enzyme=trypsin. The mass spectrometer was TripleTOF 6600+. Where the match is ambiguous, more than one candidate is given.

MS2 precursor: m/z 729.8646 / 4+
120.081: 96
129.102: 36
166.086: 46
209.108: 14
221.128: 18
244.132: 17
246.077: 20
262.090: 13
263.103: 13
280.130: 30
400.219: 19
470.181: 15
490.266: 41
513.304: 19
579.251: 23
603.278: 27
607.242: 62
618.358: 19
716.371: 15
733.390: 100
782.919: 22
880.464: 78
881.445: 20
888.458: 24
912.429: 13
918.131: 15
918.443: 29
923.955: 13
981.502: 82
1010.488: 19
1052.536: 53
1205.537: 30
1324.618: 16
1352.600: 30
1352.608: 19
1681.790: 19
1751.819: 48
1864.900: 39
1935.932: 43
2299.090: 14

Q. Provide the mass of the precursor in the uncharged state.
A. The calculation (m/z − 1.00728) × 4 returns 2915.429 Da.

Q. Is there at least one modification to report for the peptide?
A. Yes. The peptide carries the following: carbamidomethylation on C2.

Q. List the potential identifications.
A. TC(+57.02)HAHPTLSEAFKEAALATFDKPINF (99%)

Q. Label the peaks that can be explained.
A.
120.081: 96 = imm. F
129.102: 36 = unknown
166.086: 46 = y1
209.108: 14 = unknown
221.128: 18 = unknown
244.132: 17 = unknown
246.077: 20 = unknown
262.090: 13 = b2
263.103: 13 = y2-NH3
280.130: 30 = y2
400.219: 19 = internal KEAA
470.181: 15 = b4
490.266: 41 = y4
513.304: 19 = unknown
579.251: 23 = unknown
603.278: 27 = b11++
607.242: 62 = b5
618.358: 19 = y5
716.371: 15 = y6-NH3
733.390: 100 = y6
782.919: 22 = y14++
880.464: 78 = y7
881.445: 20 = unknown
888.458: 24 = unknown
912.429: 13 = unknown
918.131: 15 = unknown
918.443: 29 = unknown
923.955: 13 = b17-H2O++
981.502: 82 = y8
1010.488: 19 = b19-NH3++
1052.536: 53 = y9
1205.537: 30 = b11
1324.618: 16 = a12
1352.600: 30 = unknown
1352.608: 19 = b12
1681.790: 19 = unknown
1751.819: 48 = b16
1864.900: 39 = b17
1935.932: 43 = b18
2299.090: 14 = b21